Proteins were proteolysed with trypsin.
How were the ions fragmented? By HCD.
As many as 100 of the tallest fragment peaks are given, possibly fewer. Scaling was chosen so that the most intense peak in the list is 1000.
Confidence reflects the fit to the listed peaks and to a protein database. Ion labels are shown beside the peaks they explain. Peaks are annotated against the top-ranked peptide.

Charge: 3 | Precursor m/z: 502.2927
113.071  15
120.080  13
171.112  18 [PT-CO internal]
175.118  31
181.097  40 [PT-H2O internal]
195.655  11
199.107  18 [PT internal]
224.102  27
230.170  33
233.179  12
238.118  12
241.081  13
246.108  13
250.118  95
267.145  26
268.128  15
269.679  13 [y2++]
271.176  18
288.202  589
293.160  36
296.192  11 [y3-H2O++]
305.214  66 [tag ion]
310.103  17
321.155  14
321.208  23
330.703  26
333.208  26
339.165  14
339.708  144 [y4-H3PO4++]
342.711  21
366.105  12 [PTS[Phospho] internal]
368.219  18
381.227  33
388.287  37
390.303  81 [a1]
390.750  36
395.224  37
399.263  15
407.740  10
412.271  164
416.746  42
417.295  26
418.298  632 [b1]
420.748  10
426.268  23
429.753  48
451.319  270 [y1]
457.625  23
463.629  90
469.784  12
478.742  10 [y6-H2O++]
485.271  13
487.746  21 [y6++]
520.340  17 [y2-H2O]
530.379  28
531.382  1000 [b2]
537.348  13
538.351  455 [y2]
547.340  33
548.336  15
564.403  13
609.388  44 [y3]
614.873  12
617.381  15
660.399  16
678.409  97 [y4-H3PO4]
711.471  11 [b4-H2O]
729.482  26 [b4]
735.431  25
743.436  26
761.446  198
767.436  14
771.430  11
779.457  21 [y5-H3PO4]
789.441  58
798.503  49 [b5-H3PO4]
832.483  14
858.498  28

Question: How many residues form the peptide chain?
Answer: 8 residues in total.

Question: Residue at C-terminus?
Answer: K (lysine).

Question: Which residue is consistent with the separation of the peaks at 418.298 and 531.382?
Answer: Spacing 113.084 -> leucine or isoleucine (L/I), residue mass 113.084.

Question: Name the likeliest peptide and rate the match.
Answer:
* [TMTpro]-IIPTS[Phospho]ASK[TMTpro] - 98%

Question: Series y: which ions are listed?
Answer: y1, y2, y3 and y6.